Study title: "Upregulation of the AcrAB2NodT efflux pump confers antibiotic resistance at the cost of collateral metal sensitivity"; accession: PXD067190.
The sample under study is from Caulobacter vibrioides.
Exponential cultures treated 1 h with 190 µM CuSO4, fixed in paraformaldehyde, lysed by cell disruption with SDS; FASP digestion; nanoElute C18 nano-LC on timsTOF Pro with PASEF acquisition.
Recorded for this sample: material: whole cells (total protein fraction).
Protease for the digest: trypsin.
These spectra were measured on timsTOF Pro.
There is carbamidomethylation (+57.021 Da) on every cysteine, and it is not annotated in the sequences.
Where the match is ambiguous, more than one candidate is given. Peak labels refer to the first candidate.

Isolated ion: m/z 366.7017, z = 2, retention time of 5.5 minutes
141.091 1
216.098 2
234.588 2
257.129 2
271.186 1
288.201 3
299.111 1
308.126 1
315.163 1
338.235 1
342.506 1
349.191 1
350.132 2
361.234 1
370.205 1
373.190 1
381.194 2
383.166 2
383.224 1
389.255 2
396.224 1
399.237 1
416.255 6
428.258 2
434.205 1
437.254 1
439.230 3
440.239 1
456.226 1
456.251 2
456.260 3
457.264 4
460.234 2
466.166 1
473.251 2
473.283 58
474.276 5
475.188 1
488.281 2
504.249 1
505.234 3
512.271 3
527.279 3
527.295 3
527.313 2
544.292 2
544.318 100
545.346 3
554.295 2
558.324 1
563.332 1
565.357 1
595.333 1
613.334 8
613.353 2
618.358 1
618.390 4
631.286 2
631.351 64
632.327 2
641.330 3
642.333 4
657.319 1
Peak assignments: 544.318 is y5 | 631.351 is y6 | 473.283 is y4 | 613.334 is y6-18 | 416.255 is y3 | 288.201 is y2 | 527.295 is y5-17 | 456.260 is y4-17 | 216.098 is internal SAG | 370.205 is internal AGQL | 399.237 is y3-17
Rank 1: TSAGQLR
Confidence: firm
Modifications: none | Calculated monoisotopic mass: 731.3926 Da | Precursor error: -5.1 ppm | Share of listed intensity explained: 72% | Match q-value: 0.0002 | Precursor neutral mass: 731.389 Da | Order not fixed by the main ion series: L6-R7